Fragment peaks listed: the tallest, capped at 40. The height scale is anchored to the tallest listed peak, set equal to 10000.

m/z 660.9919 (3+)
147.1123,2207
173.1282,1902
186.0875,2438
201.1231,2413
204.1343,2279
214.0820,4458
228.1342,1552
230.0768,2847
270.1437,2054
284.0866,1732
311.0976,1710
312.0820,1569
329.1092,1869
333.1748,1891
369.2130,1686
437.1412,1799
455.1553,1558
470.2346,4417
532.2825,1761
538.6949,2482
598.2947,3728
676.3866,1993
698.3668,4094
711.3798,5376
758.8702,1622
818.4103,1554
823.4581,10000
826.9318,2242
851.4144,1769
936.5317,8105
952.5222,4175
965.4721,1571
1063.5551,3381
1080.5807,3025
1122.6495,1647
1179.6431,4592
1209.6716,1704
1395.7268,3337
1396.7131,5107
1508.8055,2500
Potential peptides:
1. (+27.99)-NADGSISEVQQLIQHEGK (prob. 80%)
Observed mass: 1979.954 Da
Identified fragments:
147.1123,2207 "y1+"
173.1282,1902 "internal SI-CO"
186.0875,2438 "a2+"
201.1231,2413 "internal SI"
204.1343,2279 "y2+"
214.0820,4458 "b2+"
228.1342,1552 "internal VQ"
230.0768,2847 "none"
270.1437,2054 "none"
284.0866,1732 "none"
311.0976,1710 "b3-H2O+"
312.0820,1569 "b3-NH3+"
329.1092,1869 "b3+"
333.1748,1891 "y3+"
369.2130,1686 "none"
437.1412,1799 "none"
455.1553,1558 "b5-H2O+"
470.2346,4417 "y4+"
532.2825,1761 "y9-NH3++"
538.6949,2482 "none"
598.2947,3728 "y5+"
676.3866,1993 "none"
698.3668,4094 "y12++"
711.3798,5376 "y6+"
758.8702,1622 "none"
818.4103,1554 "y15-NH3++"
823.4581,10000 "none"
826.9318,2242 "y15++"
851.4144,1769 "none"
936.5317,8105 "none"
952.5222,4175 "y8+"
965.4721,1571 "none"
1063.5551,3381 "y9-NH3+"
1080.5807,3025 "y9+"
1122.6495,1647 "none"
1179.6431,4592 "y10+"
1209.6716,1704 "none"
1395.7268,3337 "y12+"
1396.7131,5107 "none"
1508.8055,2500 "y13+"

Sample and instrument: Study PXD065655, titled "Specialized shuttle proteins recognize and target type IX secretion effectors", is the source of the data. Organism: Flavobacterium johnsoniae. The proteins had been digested by trypsin. The mass spectrometer used for acquisition was Q Exactive Plus. These are deconvoluted peaks, so an ion of higher charge, the precursor included, can appear at its 1+ m/z.